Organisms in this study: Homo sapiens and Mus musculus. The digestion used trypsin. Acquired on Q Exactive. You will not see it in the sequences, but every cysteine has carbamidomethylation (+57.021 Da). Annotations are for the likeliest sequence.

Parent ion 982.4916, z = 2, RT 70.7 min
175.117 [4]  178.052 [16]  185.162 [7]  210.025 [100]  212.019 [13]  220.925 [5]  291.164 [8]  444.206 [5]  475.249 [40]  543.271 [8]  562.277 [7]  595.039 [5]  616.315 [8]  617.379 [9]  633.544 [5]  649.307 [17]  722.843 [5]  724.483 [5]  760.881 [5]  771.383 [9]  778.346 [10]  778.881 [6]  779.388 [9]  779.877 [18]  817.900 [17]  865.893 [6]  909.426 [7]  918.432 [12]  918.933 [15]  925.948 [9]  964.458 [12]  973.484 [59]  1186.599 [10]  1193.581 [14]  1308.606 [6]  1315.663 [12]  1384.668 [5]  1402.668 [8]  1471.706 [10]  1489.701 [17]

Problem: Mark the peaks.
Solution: 973.484 is parent-H2O^2; 475.249 is y5; 1489.701 is b13; 649.307 is y7; 817.900 is y15^2; 1193.581 is y11; 1315.663 is b11; 778.346 is y8; 1471.706 is b13-H2O; 1186.599 is b10; 771.383 is b7; 925.948 is y17^2; 291.164 is y3; 1402.668 is b12; 543.271 is b5; 909.426 is b17^2; 562.277 is y6; 1308.606 is y12; 1384.668 is b12-H2O; 444.206 is b4; 760.881 is y14^2

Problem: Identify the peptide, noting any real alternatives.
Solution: LSENVIDRMKESSPSGSK - 99%

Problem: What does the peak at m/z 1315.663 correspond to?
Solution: m/z 1315.663 is identified as b11, representing the first 11 residues (LSENVIDRMKE), charge 1+.